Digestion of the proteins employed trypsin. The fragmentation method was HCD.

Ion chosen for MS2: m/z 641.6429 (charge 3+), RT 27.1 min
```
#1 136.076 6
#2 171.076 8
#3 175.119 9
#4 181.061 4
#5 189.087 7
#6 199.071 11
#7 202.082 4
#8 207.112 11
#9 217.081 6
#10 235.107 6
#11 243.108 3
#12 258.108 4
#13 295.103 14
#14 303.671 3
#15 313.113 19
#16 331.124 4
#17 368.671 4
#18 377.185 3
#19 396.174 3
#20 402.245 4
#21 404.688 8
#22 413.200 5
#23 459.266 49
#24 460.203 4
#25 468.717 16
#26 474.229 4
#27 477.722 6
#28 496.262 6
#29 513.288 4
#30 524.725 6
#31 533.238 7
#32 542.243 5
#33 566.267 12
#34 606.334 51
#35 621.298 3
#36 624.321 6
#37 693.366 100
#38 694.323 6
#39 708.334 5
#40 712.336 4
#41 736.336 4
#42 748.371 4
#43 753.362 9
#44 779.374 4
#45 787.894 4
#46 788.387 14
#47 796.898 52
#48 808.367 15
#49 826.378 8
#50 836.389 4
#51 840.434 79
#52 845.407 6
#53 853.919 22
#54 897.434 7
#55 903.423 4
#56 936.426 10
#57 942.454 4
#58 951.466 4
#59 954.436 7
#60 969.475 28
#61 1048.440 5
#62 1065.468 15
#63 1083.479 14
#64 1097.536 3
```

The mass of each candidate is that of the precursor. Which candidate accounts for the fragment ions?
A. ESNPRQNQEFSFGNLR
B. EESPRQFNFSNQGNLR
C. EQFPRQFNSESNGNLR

The answer is A, ESNPRQNQEFSFGNLR. Ion matches (b and y): 21 for A, 5 for B and 5 for C.

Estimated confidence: 99%
Ion assignments: 693.366 y6; 840.434 y7; 796.898 y13++; 606.334 y5; 459.266 y4; 969.475 y8; 853.919 y14++; 313.113 b3-H2O; 468.717 b8-H2O++; 1065.468 b9-H2O; 808.367 b7-H2O; 788.387 y13-NH3++; 1083.479 b9; 566.267 b5-H2O; 207.112 internal-FS-CO; 199.071 b2-H2O; 936.426 b8-H2O; 753.362 internal-PRQNQE; 175.119 y1; 404.688 b7-H2O++; 826.378 b7; 533.238 b9-H2O++; 189.087 a2; 954.436 b8; 897.434 y15++; 624.321 internal-PRQNQ; 496.262 internal-NPRQ; 477.722 b8++; 217.081 b2; 694.323 b6-H2O; 845.407 y14-NH3++; 235.107 internal-FS; 542.243 b9++; 951.466 y8-H2O; 331.124 b3; 712.336 b6; 402.245 y3; 748.371 y12++; 787.894 y13-H2O++; 202.082 internal-SN; 258.108 internal-QE; 243.108 internal-QN; 1097.536 y9; 303.671 y5++